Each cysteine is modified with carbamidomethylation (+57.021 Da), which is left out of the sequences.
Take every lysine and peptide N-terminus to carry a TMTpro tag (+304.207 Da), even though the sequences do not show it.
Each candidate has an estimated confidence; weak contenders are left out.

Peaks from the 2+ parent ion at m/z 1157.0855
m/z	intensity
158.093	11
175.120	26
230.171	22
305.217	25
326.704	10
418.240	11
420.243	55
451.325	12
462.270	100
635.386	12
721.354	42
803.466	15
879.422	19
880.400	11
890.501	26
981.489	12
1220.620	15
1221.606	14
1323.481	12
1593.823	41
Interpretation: DWDSATLSNESLLDTVSR
Confidence: 0.90
Alternative assignments: n/a
Chemical formula: C92[13C]7H158N24[15N]2O37
Calculated mass: 2312.1457 Da
Precursor error: +4.7 ppm
Protein: HECT-type E3 ubiquitin transferase (Herc1, E9PZP8)
Observed mass: 2312.156 Da
Stretches of unproven order: W2-D3, S4-A5, T6-L7, S8-E10, L12-D14, T15-S17
What each peak is: 175.120 is y1, 462.270 is y4, 803.466 is y7, 890.501 is y8, 1220.620 is y11, 420.243 is b1, 721.354 is b3, 879.422 is b5, 158.093 is y1-NH3, 305.217 is intact tag

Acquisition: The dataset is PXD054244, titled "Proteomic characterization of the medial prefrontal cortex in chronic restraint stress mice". Origin (species): Mus musculus. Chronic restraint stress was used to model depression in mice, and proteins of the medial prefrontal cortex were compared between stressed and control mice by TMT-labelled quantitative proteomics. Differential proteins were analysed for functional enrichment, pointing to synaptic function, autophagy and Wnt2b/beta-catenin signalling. Sample conditions: material: medial prefrontal cortex. Digestion: trypsin. Recorded on Orbitrap Fusion Lumos.